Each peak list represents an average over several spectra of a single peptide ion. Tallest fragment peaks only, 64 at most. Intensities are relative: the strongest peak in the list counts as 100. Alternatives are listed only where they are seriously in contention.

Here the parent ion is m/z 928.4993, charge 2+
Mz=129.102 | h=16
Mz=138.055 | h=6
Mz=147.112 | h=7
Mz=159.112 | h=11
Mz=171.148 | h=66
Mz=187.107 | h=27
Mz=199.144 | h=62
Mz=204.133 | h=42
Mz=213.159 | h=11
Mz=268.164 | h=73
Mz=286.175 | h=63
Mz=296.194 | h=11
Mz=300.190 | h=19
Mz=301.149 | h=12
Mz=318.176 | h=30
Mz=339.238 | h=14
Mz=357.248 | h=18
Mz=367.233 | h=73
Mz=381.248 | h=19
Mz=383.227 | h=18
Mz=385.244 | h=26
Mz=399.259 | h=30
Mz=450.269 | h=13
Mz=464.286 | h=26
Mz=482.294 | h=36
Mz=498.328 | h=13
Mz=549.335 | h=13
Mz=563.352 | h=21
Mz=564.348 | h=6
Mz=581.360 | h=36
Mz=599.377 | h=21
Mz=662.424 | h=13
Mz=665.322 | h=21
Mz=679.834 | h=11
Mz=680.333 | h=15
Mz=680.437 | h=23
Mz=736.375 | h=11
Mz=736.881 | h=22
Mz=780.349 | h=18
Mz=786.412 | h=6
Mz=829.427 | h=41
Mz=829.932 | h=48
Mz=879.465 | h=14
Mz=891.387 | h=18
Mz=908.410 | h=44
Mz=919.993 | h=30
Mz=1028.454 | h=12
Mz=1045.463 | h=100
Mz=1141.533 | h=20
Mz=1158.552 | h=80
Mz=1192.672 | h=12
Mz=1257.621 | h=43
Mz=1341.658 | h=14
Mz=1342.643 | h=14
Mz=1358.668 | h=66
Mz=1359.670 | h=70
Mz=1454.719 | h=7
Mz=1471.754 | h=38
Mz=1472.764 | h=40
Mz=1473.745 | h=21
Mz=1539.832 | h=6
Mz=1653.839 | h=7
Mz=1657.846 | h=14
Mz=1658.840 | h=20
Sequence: VVSVLTVLH[Oxidation]QDW[Oxidation]LNGK[Oxidation], 90%
Calculated mass: 1854.9840 Da
Bond coverage: 7 of 15
Residues whose order the peaks leave open: H9-K16
Peak assignments: 1045.463 [y8]; 1158.552 [y9]; 1257.621 [y10]; 1358.668 [y11]; 679.834 [y11++]; 1471.754 [y12]; 736.375 [y12++]; 1657.846 [y14]; 829.427 [y14++]; 199.144 [b2]; 286.175 [b3]; 385.244 [b4]; 498.328 [b5]; 599.377 [b6]; 1141.533 [y9-NH3]; 1454.719 [y12-NH3]; 268.164 [b3-H2O]; 367.233 [b4-H2O]; 581.360 [b6-H2O]; 680.437 [b7-H2O]; 171.148 [a2]; 357.248 [a4]; 919.993 [prec-NH3++]; 159.112 [VS-CO internal]; 187.107 [VS internal]; 213.159 [VL internal]; 300.190 [SVL internal]; 399.259 [VSVL internal]; 680.333 [y11++ iso1]; 829.932 [y14++ iso1]; 1359.670 [y11 iso1]; 1472.764 [y12 iso1]; 1473.745 [y12 iso2]; 1658.840 [y14 iso1]

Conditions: These are HCD spectra.